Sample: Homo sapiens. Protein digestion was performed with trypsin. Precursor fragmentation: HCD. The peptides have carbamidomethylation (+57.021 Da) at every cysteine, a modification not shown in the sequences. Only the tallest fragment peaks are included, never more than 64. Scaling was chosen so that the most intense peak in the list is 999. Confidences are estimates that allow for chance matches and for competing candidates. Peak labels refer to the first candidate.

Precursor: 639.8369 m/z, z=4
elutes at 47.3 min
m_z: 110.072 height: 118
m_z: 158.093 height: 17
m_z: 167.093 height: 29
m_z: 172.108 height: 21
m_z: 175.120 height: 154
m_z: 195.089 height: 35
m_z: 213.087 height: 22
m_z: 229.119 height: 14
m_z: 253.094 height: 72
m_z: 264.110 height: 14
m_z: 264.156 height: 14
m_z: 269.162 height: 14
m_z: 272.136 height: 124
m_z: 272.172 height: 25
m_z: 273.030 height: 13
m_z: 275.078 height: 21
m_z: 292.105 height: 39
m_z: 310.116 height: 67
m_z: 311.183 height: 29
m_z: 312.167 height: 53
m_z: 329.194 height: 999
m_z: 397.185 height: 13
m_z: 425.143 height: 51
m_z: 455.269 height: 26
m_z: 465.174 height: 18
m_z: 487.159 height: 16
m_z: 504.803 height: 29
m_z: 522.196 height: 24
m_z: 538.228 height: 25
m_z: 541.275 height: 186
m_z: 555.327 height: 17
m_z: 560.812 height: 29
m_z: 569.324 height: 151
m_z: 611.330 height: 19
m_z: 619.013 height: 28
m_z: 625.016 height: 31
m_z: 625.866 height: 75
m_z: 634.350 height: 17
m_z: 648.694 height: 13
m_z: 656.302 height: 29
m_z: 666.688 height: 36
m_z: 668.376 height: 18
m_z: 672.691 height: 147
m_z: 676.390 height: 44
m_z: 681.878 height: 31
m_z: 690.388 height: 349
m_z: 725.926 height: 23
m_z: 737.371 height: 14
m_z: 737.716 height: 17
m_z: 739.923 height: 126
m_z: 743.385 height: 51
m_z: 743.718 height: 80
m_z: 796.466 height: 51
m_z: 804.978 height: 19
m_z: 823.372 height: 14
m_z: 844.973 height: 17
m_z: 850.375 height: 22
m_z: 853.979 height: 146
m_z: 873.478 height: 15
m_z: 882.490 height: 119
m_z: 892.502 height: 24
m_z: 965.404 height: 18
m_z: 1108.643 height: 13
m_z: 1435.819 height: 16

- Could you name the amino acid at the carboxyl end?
  R = arginine.

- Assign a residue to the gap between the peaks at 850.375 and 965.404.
  The distance between the peaks is 115.029, which fits the residue mass of aspartate (D), 115.027.

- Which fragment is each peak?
  175.120 -> y1, 329.194 -> y3, 541.275 -> y5, 656.302 -> y6, 397.185 -> y7++, 850.375 -> y8, 965.404 -> y9, 272.136 -> b2, 264.156 -> b4++, 455.269 -> b8++, 504.803 -> b9++, 569.324 -> b10++, 625.866 -> b11++, 690.388 -> b12++, 739.923 -> b13++, 796.466 -> b14++, 853.979 -> b15++, 882.490 -> b16++, 634.350 -> b17+++, 672.691 -> b18+++, 743.385 -> b20+++, 158.093 -> y1-NH3, 311.183 -> y3-H2O, 312.167 -> y3-NH3, 611.330 -> b5-NH3, 892.502 -> b8-NH3, 560.812 -> b10-NH3++, 681.878 -> b12-NH3++, 844.973 -> b15-H2O++, 873.478 -> b16-H2O++, 167.093 -> int(GH-CO), 195.089 -> int(GH), 213.087 -> int(DP), 229.119 -> int(VE), 253.094 -> int(HD), 310.116 -> int(DGH), 425.143 -> int(DGHD), 465.174 -> int(HDPD), 110.072 -> Imm-H, 743.718 -> b20+++ M+1

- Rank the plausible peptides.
  1) RDVRTPLAVELEVLDGHDPDPGR	very strong